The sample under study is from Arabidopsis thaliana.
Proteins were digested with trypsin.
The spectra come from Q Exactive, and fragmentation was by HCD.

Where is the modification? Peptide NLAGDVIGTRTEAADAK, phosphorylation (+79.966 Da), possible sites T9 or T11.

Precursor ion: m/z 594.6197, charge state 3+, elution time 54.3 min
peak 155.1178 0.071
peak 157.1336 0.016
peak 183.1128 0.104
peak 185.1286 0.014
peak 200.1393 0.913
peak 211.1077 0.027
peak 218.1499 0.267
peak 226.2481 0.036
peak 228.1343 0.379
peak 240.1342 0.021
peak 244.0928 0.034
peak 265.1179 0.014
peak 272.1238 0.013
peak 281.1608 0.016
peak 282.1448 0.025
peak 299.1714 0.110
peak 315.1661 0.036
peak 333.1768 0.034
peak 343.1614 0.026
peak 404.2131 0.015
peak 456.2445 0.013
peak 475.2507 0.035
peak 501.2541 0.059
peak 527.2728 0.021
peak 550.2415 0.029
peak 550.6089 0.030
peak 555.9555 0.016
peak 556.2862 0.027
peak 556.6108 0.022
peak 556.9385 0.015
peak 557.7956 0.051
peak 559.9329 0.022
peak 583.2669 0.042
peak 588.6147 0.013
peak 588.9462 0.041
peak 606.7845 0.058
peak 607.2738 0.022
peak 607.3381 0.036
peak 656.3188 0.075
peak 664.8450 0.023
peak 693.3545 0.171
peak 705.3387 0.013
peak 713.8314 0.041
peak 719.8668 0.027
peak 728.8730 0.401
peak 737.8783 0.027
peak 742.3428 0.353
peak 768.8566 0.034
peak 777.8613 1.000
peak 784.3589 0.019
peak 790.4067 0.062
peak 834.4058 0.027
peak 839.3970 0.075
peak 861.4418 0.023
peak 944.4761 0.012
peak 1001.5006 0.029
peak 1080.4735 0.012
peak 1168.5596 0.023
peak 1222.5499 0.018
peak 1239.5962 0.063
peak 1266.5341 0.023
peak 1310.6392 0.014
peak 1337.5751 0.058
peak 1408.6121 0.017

Site = T9; peptide = NLAGDVIGT[Phospho]RTEAADAK. The assignment to T9 agrees with y7 at 705.3387 and y8 at 861.4418, while the assignment to T11 does not.

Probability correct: 98%
Marked peaks: 218.1499 (y2 +AK) | 333.1768 (y3 +D) | 404.2131 (y4 +A) | 475.2507 (y5 +A) | 705.3387 (y7 +TE) | 861.4418 (y8 +R) | 550.2415 (y10++ +GT[Phospho]) | 606.7845 (y11++ +I) | 656.3188 (y12++ +V) | 713.8314 (y13++ +D) | 742.3428 (y14++ +G) | 777.8613 (y15++ +A) | 834.4058 (y16++ +L) | 228.1343 (b2 +NL) | 299.1714 (b3 +A) | 315.1661 (y3-H2O) | 944.4761 (y9-H3PO4) | 1001.5006 (y10-H3PO4) | 501.2541 (y10-H3PO4++) | 557.7956 (y11-H3PO4++) | 664.8450 (y13-H3PO4++) | 693.3545 (y14-H3PO4++) | 728.8730 (y15-H3PO4++) | 768.8566 (y15-H2O++) | 211.1077 (b2-NH3) | 281.1608 (b3-H2O) | 282.1448 (b3-NH3) | 200.1393 (a2) | 588.6147 (prec-H2O+++) | 588.9462 (prec-NH3+++) | 157.1336 (int. LA-CO) | 185.1286 (int. LA) | 244.0928 (int. AGD) | 272.1238 (int. GDV) | 343.1614 (int. AGDV)